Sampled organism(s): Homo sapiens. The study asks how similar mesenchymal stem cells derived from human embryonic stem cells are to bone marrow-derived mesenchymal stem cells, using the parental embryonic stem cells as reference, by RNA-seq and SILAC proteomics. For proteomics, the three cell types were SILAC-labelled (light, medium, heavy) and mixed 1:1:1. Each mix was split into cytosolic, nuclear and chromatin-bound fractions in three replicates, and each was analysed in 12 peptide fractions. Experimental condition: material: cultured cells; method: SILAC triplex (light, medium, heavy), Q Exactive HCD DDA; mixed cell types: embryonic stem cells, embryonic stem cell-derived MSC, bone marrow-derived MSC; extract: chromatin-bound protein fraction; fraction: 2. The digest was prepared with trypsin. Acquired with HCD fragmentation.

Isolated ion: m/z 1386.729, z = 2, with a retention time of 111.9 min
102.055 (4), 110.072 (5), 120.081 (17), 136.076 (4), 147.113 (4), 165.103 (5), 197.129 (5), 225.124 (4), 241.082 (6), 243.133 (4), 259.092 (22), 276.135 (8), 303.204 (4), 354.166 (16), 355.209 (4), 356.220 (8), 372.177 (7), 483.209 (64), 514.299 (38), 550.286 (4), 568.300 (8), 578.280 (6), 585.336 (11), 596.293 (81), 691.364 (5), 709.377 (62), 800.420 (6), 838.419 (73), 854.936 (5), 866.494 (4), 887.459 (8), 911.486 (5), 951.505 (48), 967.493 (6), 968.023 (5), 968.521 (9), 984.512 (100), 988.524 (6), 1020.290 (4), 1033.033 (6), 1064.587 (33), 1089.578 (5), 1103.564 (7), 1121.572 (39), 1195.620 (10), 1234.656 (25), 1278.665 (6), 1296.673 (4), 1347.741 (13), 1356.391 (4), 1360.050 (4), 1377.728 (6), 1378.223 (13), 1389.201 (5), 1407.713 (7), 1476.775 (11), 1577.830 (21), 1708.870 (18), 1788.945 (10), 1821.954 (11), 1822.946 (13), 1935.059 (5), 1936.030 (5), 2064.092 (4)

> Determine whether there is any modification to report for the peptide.
Yes, it bears cyclisation to pyroglutamate on the N-terminus.

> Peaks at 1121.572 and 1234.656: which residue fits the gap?
Between the peaks lies a gap of 113.084, matching leucine or isoleucine (L/I), for which the residue mass is 113.084.

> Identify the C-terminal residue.
K, that is, lysine.

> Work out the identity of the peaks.
y1	147.113
y3	303.204
y5	514.299
y6	585.336
y8	800.420
y9	887.459
y10	984.512
y11	1121.572
y12	1234.656
y13	1347.741
y14	1476.775
y15	1577.830
y16	1708.870
y16++	854.936
y17	1821.954
y17++	911.486
y18++	968.023
y19	2064.092
b2	225.124
b3	354.166
b4	483.209
b5	596.293
b6	709.377
b7	838.419
b8	951.505
b9	1064.587
b10	1195.620
b11	1296.673
b15	1788.945
y10-NH3	967.493
y11-H2O	1103.564
b5-H2O	578.280
b6-H2O	691.364
b11-H2O	1278.665
b12-H2O	1407.713
a2	197.129
a5	568.300
precursor-H2O++	1377.728
precursor-NH3++	1378.223
internal EE-H2O	241.082
internal IE	243.133
internal EE	259.092
internal ELL	356.220
internal IEE	372.177
immonium E	102.055
immonium H	110.072
y18++ isotope	968.521
y17 isotope	1822.946

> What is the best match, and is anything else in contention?
[-17.0265]-QIEELLELLMTEILHPSSQAPNGVK (0.99)

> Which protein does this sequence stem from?
Ribosomal RNA processing protein 1 homolog A (RRP1, P56182), residues 142 to 166.

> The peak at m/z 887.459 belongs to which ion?
m/z 887.459, ion y9, the last 9 residues (SSQAPNGVK), charge 1+.

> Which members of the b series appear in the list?
b2, b3, b4, b5, b6, b7, b8, b9, b10, b11 and b15.

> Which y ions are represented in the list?
y1, y3, y5, y6, y8, y9, y10, y11, y12, y13, y14, y15, y16, y17, y18 and y19.